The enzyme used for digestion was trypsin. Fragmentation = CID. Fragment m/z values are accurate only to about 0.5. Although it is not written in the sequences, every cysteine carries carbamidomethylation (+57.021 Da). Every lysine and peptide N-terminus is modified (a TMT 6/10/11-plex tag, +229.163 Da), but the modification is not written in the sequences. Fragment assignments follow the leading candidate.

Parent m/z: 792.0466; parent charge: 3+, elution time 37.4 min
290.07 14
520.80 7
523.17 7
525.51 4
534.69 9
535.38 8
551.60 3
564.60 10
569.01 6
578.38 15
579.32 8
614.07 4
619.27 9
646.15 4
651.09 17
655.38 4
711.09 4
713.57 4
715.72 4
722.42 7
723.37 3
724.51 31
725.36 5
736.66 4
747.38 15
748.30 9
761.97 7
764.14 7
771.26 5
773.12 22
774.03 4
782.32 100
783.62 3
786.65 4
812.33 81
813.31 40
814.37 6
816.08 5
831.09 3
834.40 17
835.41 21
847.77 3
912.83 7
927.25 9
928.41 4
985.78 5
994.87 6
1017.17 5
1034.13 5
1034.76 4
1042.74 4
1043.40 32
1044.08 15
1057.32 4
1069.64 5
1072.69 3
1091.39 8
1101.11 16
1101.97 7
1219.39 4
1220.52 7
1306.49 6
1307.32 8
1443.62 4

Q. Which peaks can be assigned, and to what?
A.
y2 +DR	290.07
y6	812.33
y7 +D	927.25
y9 +YE	1219.39
y10 +S	1306.49
y11 +H	1443.62
y11²⁺	722.42
b3 +LYL	619.27
b4 +Q	747.38
b5 +S	834.40
b7²⁺ +PH	534.69
b8²⁺ +S	578.38
b10²⁺ +YE	724.51
b11²⁺ +D	782.32
b15²⁺	1043.40
b16-H2O²⁺	1091.39
b9-H2O²⁺ or b9-NH3²⁺	651.09
b11-H2O²⁺ or b11-NH3²⁺	773.12
y6+i	813.31
y7+i	928.41

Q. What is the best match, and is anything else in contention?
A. LYLQSPHSYEDPYFDDR, very high

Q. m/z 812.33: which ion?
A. m/z 812.33 represents y6, namely the last 6 residues (PYFDDR), charge 1+.

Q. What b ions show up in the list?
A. b3, b4, b5, b7, b8, b10, b11 and b15.

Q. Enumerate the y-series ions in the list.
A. y2, y6, y7, y9, y10 and y11.

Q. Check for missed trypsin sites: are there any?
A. Zero.